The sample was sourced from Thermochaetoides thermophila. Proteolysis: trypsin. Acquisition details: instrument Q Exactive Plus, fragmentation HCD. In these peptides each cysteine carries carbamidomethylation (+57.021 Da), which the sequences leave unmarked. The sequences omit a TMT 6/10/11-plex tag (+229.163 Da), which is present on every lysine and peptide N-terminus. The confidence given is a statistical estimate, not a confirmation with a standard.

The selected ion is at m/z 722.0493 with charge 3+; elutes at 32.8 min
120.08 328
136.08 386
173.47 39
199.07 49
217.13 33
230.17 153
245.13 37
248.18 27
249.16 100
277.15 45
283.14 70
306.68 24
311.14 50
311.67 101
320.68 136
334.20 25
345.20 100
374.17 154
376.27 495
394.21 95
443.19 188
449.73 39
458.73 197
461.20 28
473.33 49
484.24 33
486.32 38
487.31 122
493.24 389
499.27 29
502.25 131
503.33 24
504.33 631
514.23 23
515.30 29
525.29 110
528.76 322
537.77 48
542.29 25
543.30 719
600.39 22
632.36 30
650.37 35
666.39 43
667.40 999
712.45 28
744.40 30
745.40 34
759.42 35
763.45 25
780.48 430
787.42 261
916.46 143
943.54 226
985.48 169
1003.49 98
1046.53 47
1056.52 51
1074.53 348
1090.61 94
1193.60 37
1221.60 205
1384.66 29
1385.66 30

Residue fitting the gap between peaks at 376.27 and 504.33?
Subtraction gives 128.06, which matches the residue mass of glutamine (Q) (128.06).

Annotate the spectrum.
- y(3), 667.40
- b(3), 543.30
- y(2), 504.33
- y(1), 376.27
- y(4), 780.48
- Y immonium, 136.08
- b(8), 1074.53
- F immonium, 120.08
- b(5), 787.42
- y(5), 943.54
- b(9), 1221.60
- b(7)-H2O, 985.48
- int(PFE), 374.17
- tag ion, 230.17
- b(6), 916.46
- y(2)-NH3, 487.31
- b(3)-H2O, 525.29
- int(YL-CO), 249.16
- b(1), 345.20
- b(7), 1003.49
- y(6), 1090.61
- int(FY-CO), 283.14
- b(8)-H2O, 1056.52
- int(FY), 311.14
- a(8), 1046.53
- int(YL), 277.15
- y(2)-H2O, 486.32
- a(9), 1193.60
- int(PF), 245.13
- a(5), 759.42
- y(3)-NH3, 650.37
- int(PF-CO), 217.13
- b(10) 13C, 1385.66
- b(10), 1384.66
- a(3), 515.30
- int(PFES), 461.20
- y(3)(2+), 334.20
- y(4)-NH3, 763.45

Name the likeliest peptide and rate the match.
1) DPTPFESAFYLYQK - 99%